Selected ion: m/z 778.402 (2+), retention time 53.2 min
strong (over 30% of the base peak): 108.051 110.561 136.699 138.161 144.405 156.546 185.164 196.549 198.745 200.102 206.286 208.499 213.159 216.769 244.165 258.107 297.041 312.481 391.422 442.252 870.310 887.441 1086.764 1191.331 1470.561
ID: LVADAAQGDEASALPK
Confidence: 0.60
Measured neutral mass: 1554.789 Da
Ions assigned:
185.164: a2
213.159: b2
244.165: y2
887.441: y9
258.107: ADA internal

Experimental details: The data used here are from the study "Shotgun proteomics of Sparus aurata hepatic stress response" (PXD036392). Taxonomy: Sparus aurata. Digestion protease: trypsin. Instrument | Q Exactive.